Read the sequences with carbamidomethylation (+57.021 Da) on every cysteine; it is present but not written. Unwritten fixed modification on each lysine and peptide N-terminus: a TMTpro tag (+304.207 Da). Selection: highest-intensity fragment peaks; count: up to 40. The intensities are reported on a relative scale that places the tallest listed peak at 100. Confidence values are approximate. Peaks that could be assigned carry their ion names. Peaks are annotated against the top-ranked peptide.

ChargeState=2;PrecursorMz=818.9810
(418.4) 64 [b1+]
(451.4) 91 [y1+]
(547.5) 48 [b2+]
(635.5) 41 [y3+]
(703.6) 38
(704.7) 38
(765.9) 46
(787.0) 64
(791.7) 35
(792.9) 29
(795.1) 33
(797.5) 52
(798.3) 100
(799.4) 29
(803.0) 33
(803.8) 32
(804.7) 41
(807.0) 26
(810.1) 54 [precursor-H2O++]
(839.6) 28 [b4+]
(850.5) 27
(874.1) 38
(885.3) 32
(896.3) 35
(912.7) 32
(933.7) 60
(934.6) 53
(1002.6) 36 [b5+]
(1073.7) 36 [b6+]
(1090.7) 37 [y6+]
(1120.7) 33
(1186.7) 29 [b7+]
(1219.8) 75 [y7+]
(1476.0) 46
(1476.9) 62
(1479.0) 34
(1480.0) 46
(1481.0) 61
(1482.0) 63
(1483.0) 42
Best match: LEYEYALK
Certainty: 99%
Mods: only the fixed ones
Formula: C65[13C]14H123N11[15N]4O21
Calculated monoisotopic mass: 1635.9369 Da
Precursor mass error: +6.4 ppm
Backbone bonds with an ion: 6 of 7
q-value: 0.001
Protein match: Zinc finger C3H1 domain-containing protein (ZFC3H1, O60293)
Order not shown by the fragments: Y3-E4

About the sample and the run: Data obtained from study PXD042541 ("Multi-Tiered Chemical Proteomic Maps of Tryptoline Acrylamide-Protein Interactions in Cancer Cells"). Derived from Homo sapiens. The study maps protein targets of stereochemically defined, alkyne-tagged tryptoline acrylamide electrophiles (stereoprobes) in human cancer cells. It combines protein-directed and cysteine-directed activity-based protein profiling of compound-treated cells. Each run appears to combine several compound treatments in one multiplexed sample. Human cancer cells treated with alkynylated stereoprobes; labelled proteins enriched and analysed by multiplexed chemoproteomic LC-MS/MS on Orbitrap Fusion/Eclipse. The sample: strain: Ramos; material: cells. Digestion: trypsin. Fragmentation was done with CID. MS2 resolution: low (0.5 m/z tolerance).